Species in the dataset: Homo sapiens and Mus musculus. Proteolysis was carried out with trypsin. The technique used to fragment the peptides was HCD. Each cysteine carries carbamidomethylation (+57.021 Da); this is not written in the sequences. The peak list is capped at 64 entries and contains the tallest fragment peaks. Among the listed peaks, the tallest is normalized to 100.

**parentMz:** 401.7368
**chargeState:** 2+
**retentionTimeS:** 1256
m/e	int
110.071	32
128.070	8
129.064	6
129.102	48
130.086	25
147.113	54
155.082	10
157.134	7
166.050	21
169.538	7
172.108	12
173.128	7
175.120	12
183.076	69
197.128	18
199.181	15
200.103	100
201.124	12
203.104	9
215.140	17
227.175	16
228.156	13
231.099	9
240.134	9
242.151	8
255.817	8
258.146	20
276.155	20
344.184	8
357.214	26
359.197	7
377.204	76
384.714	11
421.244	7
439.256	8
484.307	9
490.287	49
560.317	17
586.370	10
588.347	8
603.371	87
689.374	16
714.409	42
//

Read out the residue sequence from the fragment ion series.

The uncharged mass of the precursor at m/z 401.7368 (2+) is 801.459 Da.

y series, C-terminal residue first, counted from water plus a proton (19.018):
y1 147.113: +128.095 = K
y2 276.155: +129.042 = E
y3 377.204: +101.049 = T
y4 490.287: +113.083 = L/I
y5 603.371: +113.084 = L/I
Interval from the last y ion to the full peptide (MH+): 199.10 = a gap that may be A + Q (this step gives no order)

These steps get as far as [gap 199.10]LLTEK, leaving the gaps open. Mass does not tell L from I, so L stands for either.

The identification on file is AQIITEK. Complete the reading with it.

199.10 = AQ (calculated 199.096)
Total: 801.460 Da calculated, 801.459 Da from the precursor.

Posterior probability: 99%
Annotation: 147.113 -> y1, 276.155 -> y2, 377.204 -> y3, 490.287 -> y4, 603.371 -> y5, 200.103 -> b2, 129.102 -> y1-H2O, 130.086 -> y1-NH3, 258.146 -> y2-H2O, 714.409 -> y6-NH3, 357.214 -> y6-H2O 2+, 183.076 -> b2-NH3, 172.108 -> a2, 197.128 -> internal-IT-H2O, 199.181 -> internal-II-CO, 203.104 -> internal-TE-CO, 215.140 -> internal-IT, 227.175 -> internal-II, 231.099 -> internal-TE, 242.151 -> internal-QI, 344.184 -> internal-ITE